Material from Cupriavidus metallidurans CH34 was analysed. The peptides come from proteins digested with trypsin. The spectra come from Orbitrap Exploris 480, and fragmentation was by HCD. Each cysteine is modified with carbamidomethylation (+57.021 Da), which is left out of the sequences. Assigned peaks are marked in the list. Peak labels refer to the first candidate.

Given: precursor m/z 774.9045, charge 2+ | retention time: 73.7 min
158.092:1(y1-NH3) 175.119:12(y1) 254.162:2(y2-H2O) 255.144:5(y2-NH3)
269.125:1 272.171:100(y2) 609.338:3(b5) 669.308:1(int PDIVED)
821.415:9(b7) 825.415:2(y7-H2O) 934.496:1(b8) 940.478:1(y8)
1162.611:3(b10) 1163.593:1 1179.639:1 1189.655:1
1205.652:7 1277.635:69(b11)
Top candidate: [-17.0265]-QVIERPDIVEDPR (prob. 0.99)
Chemical formula: C67H109N19O23
Calculated monoisotopic mass: 1547.7944 Da
Share of listed intensity explained: 95%
Cleavages seen: 6 of 12
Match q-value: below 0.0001
Protein's organism: Cupriavidus metallidurans
Measured neutral mass: 1547.794 Da